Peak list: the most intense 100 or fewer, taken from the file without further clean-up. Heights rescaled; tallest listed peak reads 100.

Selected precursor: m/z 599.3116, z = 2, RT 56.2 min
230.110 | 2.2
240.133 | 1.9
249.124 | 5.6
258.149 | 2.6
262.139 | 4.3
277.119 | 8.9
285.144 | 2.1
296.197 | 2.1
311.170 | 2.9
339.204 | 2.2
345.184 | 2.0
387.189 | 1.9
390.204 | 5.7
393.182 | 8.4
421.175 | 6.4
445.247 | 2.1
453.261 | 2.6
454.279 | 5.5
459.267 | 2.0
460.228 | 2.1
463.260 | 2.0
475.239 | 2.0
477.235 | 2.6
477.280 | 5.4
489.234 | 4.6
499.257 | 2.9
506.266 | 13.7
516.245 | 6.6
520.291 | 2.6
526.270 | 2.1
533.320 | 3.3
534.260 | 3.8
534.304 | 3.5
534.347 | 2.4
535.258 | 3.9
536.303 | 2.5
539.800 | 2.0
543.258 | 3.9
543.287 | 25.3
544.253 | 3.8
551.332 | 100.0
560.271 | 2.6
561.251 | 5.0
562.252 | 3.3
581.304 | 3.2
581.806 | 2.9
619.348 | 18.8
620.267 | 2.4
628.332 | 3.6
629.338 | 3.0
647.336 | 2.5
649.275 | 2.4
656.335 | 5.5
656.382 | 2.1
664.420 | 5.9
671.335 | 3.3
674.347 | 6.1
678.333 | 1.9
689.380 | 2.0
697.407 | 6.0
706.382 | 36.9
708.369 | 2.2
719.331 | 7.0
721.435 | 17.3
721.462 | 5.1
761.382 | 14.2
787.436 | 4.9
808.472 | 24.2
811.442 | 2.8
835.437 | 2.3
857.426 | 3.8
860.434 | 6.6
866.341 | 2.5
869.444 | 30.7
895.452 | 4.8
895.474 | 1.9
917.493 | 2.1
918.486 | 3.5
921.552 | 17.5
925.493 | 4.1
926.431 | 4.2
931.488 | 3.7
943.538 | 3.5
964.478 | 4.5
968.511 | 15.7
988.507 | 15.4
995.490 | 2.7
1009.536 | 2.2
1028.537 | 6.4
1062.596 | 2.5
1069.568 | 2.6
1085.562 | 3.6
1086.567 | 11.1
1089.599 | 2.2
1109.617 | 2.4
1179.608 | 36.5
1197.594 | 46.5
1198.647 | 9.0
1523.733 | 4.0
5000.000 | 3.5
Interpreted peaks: 262.139 -> y(2) +DK; 393.182 -> y(3) +M; 506.266 -> y(4) +L; 619.348 -> y(5) +I; 706.382 -> y(6) +S; 869.444 -> y(7) +Y; 968.511 -> y(8) +V; 1069.568 -> y(9) +T; 489.234 -> y(4)-NH3; 345.184 -> y(6)-NH3^2; 311.170 -> b(3)-H2O; 674.347 -> b(6)-H2O; 787.436 -> b(7)-H2O; 445.247 -> int(SILM)
Proposed sequence: QTVYSILMDK
ID confidence: confident
Molecular formula: C53H88N12O17S
Calculated monoisotopic mass: 1196.6111 Da
Intensity explained: 21%
Neutral mass: 1196.609 Da
Order not fixed by the main ion series: D9-K10

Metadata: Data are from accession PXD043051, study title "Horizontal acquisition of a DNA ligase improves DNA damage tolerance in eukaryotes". The specimen is from Adineta vaga. The sample: material: whole animal soluble protein extract. The proteins underwent trypsin digestion. Measured on timsTOF Pro.